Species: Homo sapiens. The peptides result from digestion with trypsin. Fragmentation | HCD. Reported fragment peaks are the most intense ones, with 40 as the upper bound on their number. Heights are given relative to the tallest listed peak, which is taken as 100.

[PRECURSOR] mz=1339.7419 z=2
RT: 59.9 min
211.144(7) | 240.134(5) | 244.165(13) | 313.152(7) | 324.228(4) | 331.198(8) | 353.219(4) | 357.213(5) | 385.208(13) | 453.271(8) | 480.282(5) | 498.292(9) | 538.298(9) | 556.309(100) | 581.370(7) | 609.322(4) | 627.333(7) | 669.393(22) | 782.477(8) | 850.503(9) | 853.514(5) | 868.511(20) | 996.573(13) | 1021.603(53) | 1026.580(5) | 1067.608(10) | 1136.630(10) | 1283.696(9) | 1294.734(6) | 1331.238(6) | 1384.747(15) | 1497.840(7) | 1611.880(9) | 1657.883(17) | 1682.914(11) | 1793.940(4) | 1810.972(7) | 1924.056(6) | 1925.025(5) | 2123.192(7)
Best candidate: SSPLIEKLQANLTFDPAALLPGASPK - 99%
Elemental formula: C122H200N30O37; Explained intensity: 97%; Bonds covered: 18 of 25; Neutral mass: 2677.469 Da; Residues whose order the peaks leave open: S1-L4, P16-A17, P21-A23, P25-K26
Interpreted peaks: 556.309: y6+, 1021.603: y11+, 669.393: y7+, 868.511: b8+, 1657.883: b15+, 1384.747: y14+, 996.573: b9+, 385.208: b4+, 244.165: y2+, 1682.914: y17+, 1136.630: y12+, 1067.608: b10+, 850.503: b8-H2O+, 1611.880: y16+, 1283.696: y13+, 498.292: b5+, 538.298: y6-H2O+, 331.198: y3+, 453.271: PLIE internal, 782.477: y8+, 1810.972: y18+, 2123.192: b20+, 1497.840: y15+, 313.152: PGAS internal, 627.333: b6+, 211.144: PL internal, 1331.238: parent-NH3++, 1294.734: b12+, 1924.056: y19+, 1026.580: y20++, 853.514: y9+, 480.282: b5-H2O+, 357.213: a4+, 240.134: PAA internal, 353.219: PAAL internal, 609.322: b6-H2O+, 1793.940: y18-NH3+, 324.228: PLI internal